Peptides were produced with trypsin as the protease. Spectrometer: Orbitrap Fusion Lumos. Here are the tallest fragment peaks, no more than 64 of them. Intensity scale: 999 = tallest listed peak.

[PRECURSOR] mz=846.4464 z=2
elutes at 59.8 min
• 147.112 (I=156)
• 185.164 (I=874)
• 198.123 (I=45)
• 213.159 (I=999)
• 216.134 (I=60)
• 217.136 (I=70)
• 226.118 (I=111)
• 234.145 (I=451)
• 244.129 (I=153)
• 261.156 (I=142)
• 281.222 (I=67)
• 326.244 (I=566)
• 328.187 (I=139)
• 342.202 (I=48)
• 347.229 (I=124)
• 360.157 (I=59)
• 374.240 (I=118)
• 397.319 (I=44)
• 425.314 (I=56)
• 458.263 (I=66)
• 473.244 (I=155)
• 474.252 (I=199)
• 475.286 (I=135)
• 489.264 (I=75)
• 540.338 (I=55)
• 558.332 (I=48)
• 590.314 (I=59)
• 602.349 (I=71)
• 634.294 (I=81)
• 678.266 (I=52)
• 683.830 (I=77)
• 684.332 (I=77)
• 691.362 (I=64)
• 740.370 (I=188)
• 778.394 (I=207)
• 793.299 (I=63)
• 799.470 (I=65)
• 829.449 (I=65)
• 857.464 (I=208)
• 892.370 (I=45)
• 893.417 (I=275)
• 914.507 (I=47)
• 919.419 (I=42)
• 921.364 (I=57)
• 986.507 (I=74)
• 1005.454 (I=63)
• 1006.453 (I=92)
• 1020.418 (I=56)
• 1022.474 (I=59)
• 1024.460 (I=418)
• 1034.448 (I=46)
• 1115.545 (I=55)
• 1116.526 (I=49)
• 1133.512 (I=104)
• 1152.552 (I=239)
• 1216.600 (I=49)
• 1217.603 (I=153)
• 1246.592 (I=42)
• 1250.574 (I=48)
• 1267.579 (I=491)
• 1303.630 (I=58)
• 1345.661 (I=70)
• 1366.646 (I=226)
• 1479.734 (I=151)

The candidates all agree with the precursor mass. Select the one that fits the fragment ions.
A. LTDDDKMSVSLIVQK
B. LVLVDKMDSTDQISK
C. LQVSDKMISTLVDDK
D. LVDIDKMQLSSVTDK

Answer: B, LVLVDKMDSTDQISK. The matched b and y ions number 3 for A, 24 for B, 1 for C and 5 for D.

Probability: 99%
Fragment matches: 147.112 -> y1, 185.164 -> a2, 213.159 -> b2, 216.134 -> y2-H2O, 234.145 -> y2, 244.129 -> int. DK, 326.244 -> b3, 328.187 -> int. LVD, 347.229 -> y3, 397.319 -> a4, 425.314 -> b4, 458.263 -> y4-NH3, 475.286 -> y4, 540.338 -> b5, 590.314 -> y5, 634.294 -> y11(2+), 683.830 -> y12(2+), 684.332 -> y12(2+) isotope, 691.362 -> y6, 740.370 -> y13(2+), 778.394 -> y7, 799.470 -> b7, 893.417 -> y8, 914.507 -> b8, 1006.453 -> y9-H2O, 1024.460 -> y9, 1152.552 -> y10, 1217.603 -> b11, 1267.579 -> y11, 1345.661 -> b12, 1366.646 -> y12, 1479.734 -> y13